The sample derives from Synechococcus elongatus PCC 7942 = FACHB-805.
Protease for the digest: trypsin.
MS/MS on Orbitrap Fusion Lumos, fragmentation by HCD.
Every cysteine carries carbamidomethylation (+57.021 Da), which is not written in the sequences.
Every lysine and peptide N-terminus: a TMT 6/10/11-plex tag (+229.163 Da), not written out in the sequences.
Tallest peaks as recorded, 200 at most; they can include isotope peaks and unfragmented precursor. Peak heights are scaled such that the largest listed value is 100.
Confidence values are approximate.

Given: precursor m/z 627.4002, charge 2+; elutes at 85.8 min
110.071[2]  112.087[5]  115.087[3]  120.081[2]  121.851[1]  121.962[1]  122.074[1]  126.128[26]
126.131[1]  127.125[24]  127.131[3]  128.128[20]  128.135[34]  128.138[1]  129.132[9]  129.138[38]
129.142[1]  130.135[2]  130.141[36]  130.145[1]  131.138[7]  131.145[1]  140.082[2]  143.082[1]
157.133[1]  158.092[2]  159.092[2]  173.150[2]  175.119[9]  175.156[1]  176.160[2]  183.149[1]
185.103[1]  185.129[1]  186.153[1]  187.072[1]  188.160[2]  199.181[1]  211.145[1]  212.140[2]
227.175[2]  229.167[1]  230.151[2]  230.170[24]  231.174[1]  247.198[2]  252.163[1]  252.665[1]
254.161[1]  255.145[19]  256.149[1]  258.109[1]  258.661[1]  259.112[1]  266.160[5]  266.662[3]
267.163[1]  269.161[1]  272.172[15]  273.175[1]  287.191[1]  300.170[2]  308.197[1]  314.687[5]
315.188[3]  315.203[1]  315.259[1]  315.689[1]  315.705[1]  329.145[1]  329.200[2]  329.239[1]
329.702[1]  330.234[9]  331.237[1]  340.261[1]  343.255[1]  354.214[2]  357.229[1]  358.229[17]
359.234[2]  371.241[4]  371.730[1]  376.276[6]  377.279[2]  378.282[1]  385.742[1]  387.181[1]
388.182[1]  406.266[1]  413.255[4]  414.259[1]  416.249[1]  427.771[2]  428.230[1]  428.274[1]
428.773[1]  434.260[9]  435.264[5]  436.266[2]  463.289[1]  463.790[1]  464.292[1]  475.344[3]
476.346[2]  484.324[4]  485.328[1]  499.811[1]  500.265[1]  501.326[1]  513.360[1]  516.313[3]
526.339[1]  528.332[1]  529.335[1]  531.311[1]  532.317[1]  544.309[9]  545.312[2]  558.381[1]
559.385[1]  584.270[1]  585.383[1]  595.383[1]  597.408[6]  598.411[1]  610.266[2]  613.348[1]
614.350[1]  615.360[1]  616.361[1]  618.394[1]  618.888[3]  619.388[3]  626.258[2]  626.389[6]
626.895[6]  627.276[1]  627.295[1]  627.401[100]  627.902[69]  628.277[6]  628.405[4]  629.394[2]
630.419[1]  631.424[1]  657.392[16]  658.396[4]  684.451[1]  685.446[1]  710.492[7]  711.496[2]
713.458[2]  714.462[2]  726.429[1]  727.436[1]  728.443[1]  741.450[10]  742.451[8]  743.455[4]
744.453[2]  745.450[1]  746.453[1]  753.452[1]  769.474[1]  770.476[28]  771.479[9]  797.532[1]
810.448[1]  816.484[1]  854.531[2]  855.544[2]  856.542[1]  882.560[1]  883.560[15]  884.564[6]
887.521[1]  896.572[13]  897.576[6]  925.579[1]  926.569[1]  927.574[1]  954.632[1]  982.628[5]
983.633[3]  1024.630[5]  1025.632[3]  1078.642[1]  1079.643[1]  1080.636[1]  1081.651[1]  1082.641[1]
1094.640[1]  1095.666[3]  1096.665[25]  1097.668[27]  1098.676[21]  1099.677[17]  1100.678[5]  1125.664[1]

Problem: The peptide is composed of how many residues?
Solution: Number of residues: 8.

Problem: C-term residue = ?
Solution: R, that is, arginine.

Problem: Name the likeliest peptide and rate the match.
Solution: QWLLIVPR
Assignment confidence: very strong, 99%

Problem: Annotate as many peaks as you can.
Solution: 112.087 imm R-17, 126.128 reporter ion, 126.131 reporter ion, 127.125 reporter ion, 127.131 reporter ion, 128.128 reporter ion, 128.135 reporter ion, 128.138 reporter ion, 129.132 reporter ion, 129.138 reporter ion, 129.142 reporter ion, 130.135 reporter ion, 130.141 reporter ion, 130.145 reporter ion, 131.138 reporter ion, 131.145 reporter ion, 158.092 y1-17, 159.092 imm W, 175.119 y1, 199.181 int(LL-28), 227.175 int(LL), 230.170 tag ion, 231.174 tag ion iso1, 254.161 y2-18, 255.145 y2-17, 256.149 y2-17 iso1, 272.172 y2, 273.175 y2 iso1, 300.170 int(WL), 330.234 a1, 331.237 a1 iso1, 340.261 int(LLI), 354.214 y3-17, 358.229 b1, 359.234 b1 iso1, 371.241 y3, 413.255 int(WLL), 414.259 int(WLL) iso1, 484.324 y4, 485.328 y4 iso1, 516.313 a2, 526.339 int(WLLI), 544.309 b2, 545.312 b2 iso1, 597.408 y5, 598.411 y5 iso1, 618.394 prec-18^2, 618.888 prec-17^2, 619.388 prec-17^2 iso1, 627.401 prec^2, 627.902 prec^2 iso1, 628.405 prec^2 iso2, 629.394 a3, 657.392 b3, 658.396 b3 iso1, 710.492 y6, 711.496 y6 iso1, 753.452 b4-17, 770.476 b4, 771.479 b4 iso1, 883.560 b5, 884.564 b5 iso1, 896.572 y7, 897.576 y7 iso1, 954.632 a6, 982.628 b6, 983.633 b6 iso1

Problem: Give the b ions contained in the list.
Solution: b1, b2, b3, b4, b5 and b6.